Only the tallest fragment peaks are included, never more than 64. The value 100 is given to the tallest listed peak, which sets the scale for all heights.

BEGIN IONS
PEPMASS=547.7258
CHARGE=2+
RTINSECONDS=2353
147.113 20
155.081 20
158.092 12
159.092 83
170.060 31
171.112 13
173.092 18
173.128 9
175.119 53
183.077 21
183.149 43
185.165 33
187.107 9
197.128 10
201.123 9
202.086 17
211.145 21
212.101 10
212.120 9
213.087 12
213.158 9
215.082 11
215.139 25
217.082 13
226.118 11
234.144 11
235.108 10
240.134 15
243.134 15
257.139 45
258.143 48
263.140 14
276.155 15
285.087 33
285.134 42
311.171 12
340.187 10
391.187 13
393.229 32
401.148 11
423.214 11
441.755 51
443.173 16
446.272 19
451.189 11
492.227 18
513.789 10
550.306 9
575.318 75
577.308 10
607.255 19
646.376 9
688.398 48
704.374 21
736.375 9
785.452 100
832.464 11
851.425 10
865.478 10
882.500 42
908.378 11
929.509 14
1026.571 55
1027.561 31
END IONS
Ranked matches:
1. WDWDTDEK: very high
Modified residues: none | Precursor error: +1.6 ppm | Explained intensity: 15% | Backbone bonds with an ion: 6 of 7 | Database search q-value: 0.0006 | Source protein: enoyl-[acyl-carrier-protein] reductase (MMYC01_202082, A0A175WB97) | Location: 406-413 | Order taken from the database: D2-W3
Identified fragments: y(1) = 147.11, Imm-W = 159.09, y(2)-H2O = 258.14, y(2) = 276.16, y(3) = 391.19, y(4) = 492.23, y(5) = 607.26, y(7) = 908.38

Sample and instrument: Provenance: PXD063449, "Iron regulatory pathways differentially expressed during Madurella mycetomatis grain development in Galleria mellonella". Sample source (organism): Madurella mycetomatis. Experimental condition: strain: MM55; material: mycelia; treatment: iron limitation; time: 7 days; medium: iron-deplete yeast nitrogen base with glucose and glutamine, pH 6.5; extract: SDS lysate, FASP tryptic digest. The digestion used trypsin. MS instrument: Q Exactive | fragmentation: HCD.